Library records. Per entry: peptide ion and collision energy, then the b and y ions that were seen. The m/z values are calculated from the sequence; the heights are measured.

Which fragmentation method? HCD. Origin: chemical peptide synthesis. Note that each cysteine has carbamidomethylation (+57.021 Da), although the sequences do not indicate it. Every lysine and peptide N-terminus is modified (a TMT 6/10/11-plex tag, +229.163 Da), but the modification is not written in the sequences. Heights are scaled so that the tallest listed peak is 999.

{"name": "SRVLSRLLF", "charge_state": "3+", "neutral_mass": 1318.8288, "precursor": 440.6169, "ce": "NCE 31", "peaks": [[166.086, 999, "y1"], [237.155, 777, "b2²⁺"], [279.170, 185, "y2"], [286.690, 37, "b3²⁺"], [317.202, 111, "b1"], [343.232, 148, "b4²⁺"], [386.748, 148, "b5²⁺"], [464.798, 148, "b6²⁺"], [521.340, 74, "b7²⁺"], [548.355, 148, "y4"], [577.882, 74, "b8²⁺"], [635.388, 962, "y5"], [748.472, 740, "y6"], [847.540, 481, "y7"]]}

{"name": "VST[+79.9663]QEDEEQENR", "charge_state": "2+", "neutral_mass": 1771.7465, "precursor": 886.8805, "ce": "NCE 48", "peaks": [[175.119, 769, "y1"], [289.162, 789, "y2"], [329.239, 999, "b1"], [416.271, 370, "b2"], [418.204, 120, "y3"], [546.263, 350, "y4"], [675.306, 190, "y5"], [804.348, 410, "y6"], [919.375, 110, "y7"], [1048.418, 40, "y8"]]}

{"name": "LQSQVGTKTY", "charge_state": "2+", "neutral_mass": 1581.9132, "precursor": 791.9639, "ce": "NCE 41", "peaks": [[182.081, 20, "y1"], [283.129, 10, "y2"], [343.254, 999, "b1"], [471.313, 699, "b2"], [558.345, 390, "b3"], [640.387, 240, "y3"], [650.903, 50, "b8²⁺"], [686.403, 659, "b4"], [701.427, 10, "b9²⁺"], [741.434, 130, "y4"], [785.472, 210, "b5"], [798.456, 370, "y5"], [842.493, 130, "b6"], [897.524, 160, "y6"], [943.541, 70, "b7"], [1025.583, 30, "y7"], [1112.615, 70, "y8"], [1240.673, 60, "y9"]]}

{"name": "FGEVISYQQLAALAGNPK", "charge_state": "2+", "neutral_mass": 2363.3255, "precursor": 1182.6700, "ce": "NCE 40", "peaks": [[376.276, 210, "y1"], [377.239, 130, "b1"], [434.260, 100, "b2"], [473.328, 999, "y2"], [563.303, 739, "b3"], [587.371, 60, "y3"], [644.393, 210, "y4"], [662.371, 549, "b4"], [715.430, 170, "y5"], [775.455, 420, "b5"], [828.514, 90, "y6"], [862.487, 330, "b6"], [899.551, 90, "y7"], [970.588, 80, "y8"], [1025.551, 130, "b7"], [1083.672, 40, "y9"], [1153.609, 210, "b8"], [1211.731, 20, "y10"], [1281.668, 210, "b9"], [1394.752, 100, "b10"], [1465.789, 110, "b11"], [1502.853, 10, "y12"], [1536.826, 80, "b12"], [1589.885, 10, "y13"], [1649.910, 20, "b13"]]}

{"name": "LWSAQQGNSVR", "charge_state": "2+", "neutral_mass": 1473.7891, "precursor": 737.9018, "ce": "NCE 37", "peaks": [[175.119, 564, "y1"], [274.187, 97, "y2"], [343.254, 935, "b1"], [361.219, 64, "y3"], [475.262, 32, "y4"], [529.334, 322, "b2"], [532.284, 145, "y5"], [616.366, 338, "b3"], [660.342, 129, "y6"], [687.403, 338, "b4"], [788.401, 129, "y7"], [815.461, 403, "b5"], [859.438, 226, "y8"], [943.520, 161, "b6"], [946.470, 628, "y9"], [1000.541, 97, "b7"], [1114.584, 145, "b8"], [1132.549, 999, "y10"], [1201.616, 81, "b9"]]}

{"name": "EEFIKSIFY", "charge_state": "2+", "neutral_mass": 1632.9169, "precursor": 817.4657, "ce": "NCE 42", "peaks": [[182.081, 10, "y1"], [329.150, 50, "y2"], [359.213, 360, "b1"], [488.255, 799, "b2"], [553.337, 400, "b5²⁺"], [573.842, 20, "y7²⁺"], [596.853, 569, "b6²⁺"], [635.324, 999, "b3"], [653.395, 160, "b7²⁺"], [726.929, 70, "b8²⁺"], [748.408, 539, "b4"], [886.524, 180, "y5"], [999.608, 60, "y6"], [1105.666, 40, "b5"], [1146.676, 50, "y7"], [1192.698, 20, "b6"], [1275.719, 40, "y8"]]}